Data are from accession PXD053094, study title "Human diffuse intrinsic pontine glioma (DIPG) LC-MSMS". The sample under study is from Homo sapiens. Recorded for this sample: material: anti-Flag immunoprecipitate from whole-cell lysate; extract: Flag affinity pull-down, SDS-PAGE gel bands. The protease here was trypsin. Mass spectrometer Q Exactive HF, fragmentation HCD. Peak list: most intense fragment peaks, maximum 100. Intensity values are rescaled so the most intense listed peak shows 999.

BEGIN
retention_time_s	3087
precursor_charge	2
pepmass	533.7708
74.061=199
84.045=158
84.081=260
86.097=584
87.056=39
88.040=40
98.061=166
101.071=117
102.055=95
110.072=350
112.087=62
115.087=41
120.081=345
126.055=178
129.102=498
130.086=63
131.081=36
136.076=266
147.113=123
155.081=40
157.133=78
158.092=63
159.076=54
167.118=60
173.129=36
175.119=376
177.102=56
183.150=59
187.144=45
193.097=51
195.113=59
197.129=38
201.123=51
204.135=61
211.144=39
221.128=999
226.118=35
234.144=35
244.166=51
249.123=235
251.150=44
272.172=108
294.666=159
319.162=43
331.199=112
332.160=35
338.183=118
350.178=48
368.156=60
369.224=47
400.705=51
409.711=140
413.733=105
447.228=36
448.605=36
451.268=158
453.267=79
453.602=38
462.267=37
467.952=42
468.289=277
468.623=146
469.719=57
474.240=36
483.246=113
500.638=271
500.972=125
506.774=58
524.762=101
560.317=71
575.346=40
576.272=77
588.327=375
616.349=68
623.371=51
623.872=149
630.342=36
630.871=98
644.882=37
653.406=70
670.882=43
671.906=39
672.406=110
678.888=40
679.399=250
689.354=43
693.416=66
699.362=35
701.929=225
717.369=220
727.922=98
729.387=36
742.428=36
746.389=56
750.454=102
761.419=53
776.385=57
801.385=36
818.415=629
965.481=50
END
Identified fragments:
175.12 → y1
338.18 → y2
451.27 → y3
588.33 → y4
294.67 → y4^2
717.37 → y5
818.42 → y6
409.71 → y6^2
965.48 → y7
483.25 → y7^2
249.12 → b2
158.09 → y1-NH3
699.36 → y5-H2O
801.39 → y6-NH3
400.71 → y6-H2O^2
474.24 → y7-H2O^2
332.16 → b3-H2O
74.06 → a1
221.13 → a2
524.76 → parent-H2O^2
251.15 → int HL
368.16 → int TEH
84.05 → immonium E-H2O
86.10 → immonium L/I
102.06 → immonium E
110.07 → immonium H
112.09 → immonium R-NH3
120.08 → immonium F
136.08 → immonium Y
Ranking:
1) TFTEHLYR	confident, 99%
Modifications: none; Theoretical neutral mass: 1065.5243 Da; Mass error: +2.5 ppm; Bond coverage: 7 of 7; Measured neutral mass: 1065.527 Da; Peptide ends: one end was not made by the enzyme; Residues whose order the peaks leave open: none